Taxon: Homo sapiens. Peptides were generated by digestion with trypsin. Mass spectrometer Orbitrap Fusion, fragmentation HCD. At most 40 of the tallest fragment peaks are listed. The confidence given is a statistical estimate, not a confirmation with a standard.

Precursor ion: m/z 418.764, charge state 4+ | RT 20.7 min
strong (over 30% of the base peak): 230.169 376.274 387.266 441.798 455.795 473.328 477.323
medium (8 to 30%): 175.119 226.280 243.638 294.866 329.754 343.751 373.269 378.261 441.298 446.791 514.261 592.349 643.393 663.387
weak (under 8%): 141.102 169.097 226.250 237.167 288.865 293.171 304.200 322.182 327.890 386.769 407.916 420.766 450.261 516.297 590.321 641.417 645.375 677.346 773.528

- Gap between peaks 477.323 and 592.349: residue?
  The two peaks differ by 115.026; this matches aspartate (D), residue mass 115.027.

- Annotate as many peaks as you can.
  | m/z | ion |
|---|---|
| 455.80 | b4 2+ |
| 387.27 | b3 2+ |
| 477.32 | y2 |
| 230.17 | intact tag |
| 376.27 | y1 |
| 592.35 | y3 |
| 663.39 | y4 |
| 446.79 | b4-H2O 2+ |
| 343.75 | b2 2+ |
| 378.26 | b3-H2O 2+ |
| 304.20 | b4 3+ |
| 450.26 | y6 2+ |
| 773.53 | b3 |
| 645.38 | y4-H2O |

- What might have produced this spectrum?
  [TMT6plex]-K[TMT6plex]VSHVADTK[TMT6plex]
How sure: 99%
Runners-up: none

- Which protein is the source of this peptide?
  Melanoma-associated antigen D2 (MAGED2, Q9UNF1), residues 125 to 133.

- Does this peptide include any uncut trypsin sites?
  The number of missed sites is 1: after K1.